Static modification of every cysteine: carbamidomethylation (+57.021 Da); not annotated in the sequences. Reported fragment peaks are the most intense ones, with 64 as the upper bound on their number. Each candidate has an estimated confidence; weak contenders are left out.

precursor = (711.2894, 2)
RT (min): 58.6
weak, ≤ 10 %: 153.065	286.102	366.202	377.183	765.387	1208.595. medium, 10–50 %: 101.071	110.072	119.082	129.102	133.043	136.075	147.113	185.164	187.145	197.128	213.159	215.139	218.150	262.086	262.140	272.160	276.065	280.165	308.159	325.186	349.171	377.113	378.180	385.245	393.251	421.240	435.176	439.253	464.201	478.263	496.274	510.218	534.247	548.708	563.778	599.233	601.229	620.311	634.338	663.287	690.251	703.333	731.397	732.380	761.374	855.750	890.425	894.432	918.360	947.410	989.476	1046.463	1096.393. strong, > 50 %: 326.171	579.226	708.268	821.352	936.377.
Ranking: {"[Gln->pyro-Glu]-QLTCDLEDDSDK": 0.99}
PTMs: cyclisation to pyroglutamate on the N-terminus
Elemental formula: C56H88N14O27S
Calculated mass: 1420.5664 Da
Error: -1.5 ppm
Cleavages seen: 10 of 11
From protein: MAX gene-associated protein (MGA, Q8IWI9)
Position in protein: 1292-1303
Taxon: Homo sapiens
Measured neutral mass: 1420.564 Da
Matched peaks: y8 (936.38); y6 (708.27); b3 (326.17); y7 (821.35); y5 (579.23); TCD internal (377.11); imm C(cam) (133.04); LT internal (215.14); b5 (601.23); y1-H2O (129.10); y9^2 (548.71); CD internal (276.07); y1 (147.11); y4 (464.20); y3 (349.17); TC internal (262.09); y10^2 (599.23); a2 (197.13); y8-H2O (918.36); imm Q (101.07); y6-H2O (690.25); LT-CO internal (187.15); b3-H2O (308.16); y2 (262.14)

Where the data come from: The origin of the sample is Homo sapiens. Experimental condition: strain: U2OS; treatment: hydroxyurea; time: 24 h; extract: His10-SUMO-2 conjugate purification (denaturing). The sample was digested using trypsin. MS/MS fragmentation: HCD.